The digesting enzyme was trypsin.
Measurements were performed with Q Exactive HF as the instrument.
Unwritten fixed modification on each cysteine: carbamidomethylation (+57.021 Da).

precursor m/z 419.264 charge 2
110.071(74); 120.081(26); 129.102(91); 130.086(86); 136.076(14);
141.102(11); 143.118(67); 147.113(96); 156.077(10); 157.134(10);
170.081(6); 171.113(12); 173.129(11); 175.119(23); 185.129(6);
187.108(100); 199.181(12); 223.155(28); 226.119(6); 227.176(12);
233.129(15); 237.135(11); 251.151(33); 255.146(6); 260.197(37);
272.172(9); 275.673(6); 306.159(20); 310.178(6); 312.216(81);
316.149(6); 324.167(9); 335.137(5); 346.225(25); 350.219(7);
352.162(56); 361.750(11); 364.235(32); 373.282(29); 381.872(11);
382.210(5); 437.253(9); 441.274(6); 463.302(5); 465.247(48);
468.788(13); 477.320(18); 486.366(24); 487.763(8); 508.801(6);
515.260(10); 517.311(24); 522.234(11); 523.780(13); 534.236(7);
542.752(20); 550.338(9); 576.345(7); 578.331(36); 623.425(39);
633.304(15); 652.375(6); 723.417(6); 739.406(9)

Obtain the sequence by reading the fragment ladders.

The precursor has m/z 419.264 and charge 2+, which gives a neutral mass of 836.513 Da.

The y ions, taken from the C-terminus, build up from water plus a proton (19.018):
y1 147.113: +128.095 = K
y2 260.197: +113.084 = L/I
y3 373.282: +113.085 = L/I
y4 486.366: +113.084 = L/I
y5 623.425: +137.059 = H
Going from the last y ion to the whole peptide (MH+): 214.10 = possibly D + V

b series, read from the N-terminus, beginning at a proton (1.007):
b? 352.162: +351.155 = an unassigned stretch
b? 465.247: +113.085 = L/I
b? 578.331: +113.084 = L/I
Subtract the last b ion from the whole peptide (MH+, less water): 241.18 = possibly K + L/I

Sequence with mass gaps: (214.10 Da)HLLLK. Read L as L or I.

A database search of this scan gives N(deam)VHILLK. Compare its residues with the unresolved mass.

214.10: N(deam)V, 214.095 by calculation
Total: 836.512 Da calculated, 836.513 Da from the precursor.

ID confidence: 99%
Annotated peaks: 110.071: imm H; 129.102: y1-H2O; 130.086: y1-NH3; 147.113: y1; 187.108: a2; 199.181: int(IL-CO); 223.155: int(HI-CO); 227.176: int(IL); 233.129: b4^2; 237.135: int(VH); 251.151: int(HI); 260.197: y2; 312.216: y5^2; 324.167: a3; 335.137: b3-NH3; 350.219: int(VHI); 352.162: b3; 361.750: y6^2; 364.235: int(HIL); 373.282: y3; 437.253: a4; 463.302: int(VHIL); 465.247: b4; 477.320: int(HILL); 486.366: y4; 550.338: a5; 578.331: b5; 623.425: y5